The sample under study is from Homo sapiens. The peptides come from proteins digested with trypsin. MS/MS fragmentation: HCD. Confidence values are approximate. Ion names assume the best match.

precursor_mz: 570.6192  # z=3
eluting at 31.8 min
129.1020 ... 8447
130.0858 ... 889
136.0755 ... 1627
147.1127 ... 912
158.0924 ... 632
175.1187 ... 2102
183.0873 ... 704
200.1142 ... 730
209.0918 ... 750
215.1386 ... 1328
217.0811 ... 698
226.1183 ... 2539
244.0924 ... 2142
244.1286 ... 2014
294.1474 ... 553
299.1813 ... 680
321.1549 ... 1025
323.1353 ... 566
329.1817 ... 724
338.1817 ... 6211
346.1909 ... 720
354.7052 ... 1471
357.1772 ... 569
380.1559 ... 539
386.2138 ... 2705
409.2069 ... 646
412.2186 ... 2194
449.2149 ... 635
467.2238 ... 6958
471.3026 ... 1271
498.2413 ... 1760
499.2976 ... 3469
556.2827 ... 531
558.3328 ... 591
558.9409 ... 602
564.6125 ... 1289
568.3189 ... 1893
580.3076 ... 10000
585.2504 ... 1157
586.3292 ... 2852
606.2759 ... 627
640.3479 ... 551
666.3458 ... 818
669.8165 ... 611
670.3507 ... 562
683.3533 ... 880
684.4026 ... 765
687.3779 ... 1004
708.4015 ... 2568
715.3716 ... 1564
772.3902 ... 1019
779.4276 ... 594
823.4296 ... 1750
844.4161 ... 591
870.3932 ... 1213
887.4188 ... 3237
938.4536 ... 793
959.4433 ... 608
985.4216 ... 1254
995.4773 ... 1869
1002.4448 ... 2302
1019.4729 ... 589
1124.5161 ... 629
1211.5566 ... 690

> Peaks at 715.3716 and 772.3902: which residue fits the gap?
The residue mass of glycine (G) is 57.0215, which matches the gap of 57.0186.

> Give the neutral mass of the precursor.
Subtract 1.00728 from the m/z and multiply the result by 3: 1708.836 Da.

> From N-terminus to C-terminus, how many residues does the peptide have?
Length: 14 residues.

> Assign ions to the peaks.
175.1187	y1
338.1817	y2
467.2238	y3
580.3076	y4
708.4015	y5
354.7052	y5^2+
823.4296	y6
412.2186	y6^2+
938.4536	y7
995.4773	y8
498.2413	y8^2+
1124.5161	y9
1211.5566	y10
606.2759	y10^2+
200.1142	b1
299.1813	b2
386.2138	b3
499.2976	b4
586.3292	b5
715.3716	b6
772.3902	b7
887.4188	b8
1002.4448	b9
158.0924	y1-17
321.1549	y2-17
449.2149	y3-18
346.1909	y5-17^2+
568.3189	b5-18
870.3932	b8-17
985.4216	b9-17
471.3026	a4
558.3328	a5
687.3779	a6
564.6125	parent-18^3+
217.0811	internal SE
244.1286	internal DK
136.0755	imm Y

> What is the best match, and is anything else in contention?
#1 (+43.01)-RVSISEGDDKIEYR	high

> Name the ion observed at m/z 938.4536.
The ion y7 gives the peak at m/z 938.4536; it corresponds to the last 7 residues (DDKIEYR), charge 1+.